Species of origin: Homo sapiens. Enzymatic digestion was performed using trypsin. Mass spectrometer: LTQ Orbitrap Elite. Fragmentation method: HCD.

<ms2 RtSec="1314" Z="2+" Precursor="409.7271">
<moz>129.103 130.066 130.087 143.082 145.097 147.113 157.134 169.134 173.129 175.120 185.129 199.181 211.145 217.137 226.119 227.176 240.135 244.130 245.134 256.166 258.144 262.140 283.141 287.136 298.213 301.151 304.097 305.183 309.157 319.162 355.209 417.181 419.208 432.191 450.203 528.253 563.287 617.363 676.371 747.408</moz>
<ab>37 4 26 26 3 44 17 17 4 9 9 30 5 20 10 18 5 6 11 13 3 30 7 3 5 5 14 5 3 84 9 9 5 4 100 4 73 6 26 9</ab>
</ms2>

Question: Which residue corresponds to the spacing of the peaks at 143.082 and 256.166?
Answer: It works out to 113.084, which fits leucine or isoleucine (L/I) (residue mass 113.084).

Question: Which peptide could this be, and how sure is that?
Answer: AAILMGDK (0.99)

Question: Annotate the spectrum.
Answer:
450.203,y4
319.162,y3
563.287,y5
147.113,y1
129.103,y1-18
199.181,IL-28 internal
262.140,y2
676.371,y6
143.082,b2
130.087,y1-17
217.137,LM-28 internal
227.176,IL internal
157.134,AI-28 internal
304.097,MGD internal
256.166,b3
245.134,LM internal
417.181,LMGD internal
747.408,y7
185.129,AI internal
244.130,y2-18
301.151,y3-18
298.213,AIL internal
432.191,y4-18